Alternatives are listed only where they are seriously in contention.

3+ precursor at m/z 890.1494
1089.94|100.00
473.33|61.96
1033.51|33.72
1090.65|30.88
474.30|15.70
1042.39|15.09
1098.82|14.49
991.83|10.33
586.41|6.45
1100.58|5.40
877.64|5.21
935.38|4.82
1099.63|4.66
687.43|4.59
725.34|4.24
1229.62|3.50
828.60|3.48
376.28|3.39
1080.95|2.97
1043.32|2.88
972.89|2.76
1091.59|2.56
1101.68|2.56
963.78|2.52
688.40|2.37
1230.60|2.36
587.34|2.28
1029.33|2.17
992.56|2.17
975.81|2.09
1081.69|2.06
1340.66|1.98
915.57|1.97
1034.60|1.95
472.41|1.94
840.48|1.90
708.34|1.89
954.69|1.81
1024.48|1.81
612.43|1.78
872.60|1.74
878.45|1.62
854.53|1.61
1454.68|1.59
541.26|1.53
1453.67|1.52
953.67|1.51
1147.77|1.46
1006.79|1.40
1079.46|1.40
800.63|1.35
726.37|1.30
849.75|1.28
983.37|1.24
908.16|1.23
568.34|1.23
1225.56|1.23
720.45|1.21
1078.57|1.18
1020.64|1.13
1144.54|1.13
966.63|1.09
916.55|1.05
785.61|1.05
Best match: NLEALALDLM[Oxidation]EPEQAVDLTLPK[TMT6plex], probability 80%
Observed mass: 2667.426 Da
Labelled peaks:
y(1) 376.28
y(2) 473.33
y(3) 586.41
y(6) 915.57
b(10) 1100.58
b(11) 1229.62
b(11) iso1 1230.60

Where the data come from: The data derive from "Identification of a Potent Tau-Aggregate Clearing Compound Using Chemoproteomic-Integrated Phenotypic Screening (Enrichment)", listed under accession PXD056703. Sample origin: Homo sapiens. Sample conditions: strain: SH-SY5Y; material: cell lysate; extract: streptavidin enrichment of probe-labelled proteins. Proteolytic enzyme: trypsin. Instrument = Orbitrap Fusion Lumos; fragmentation = CID.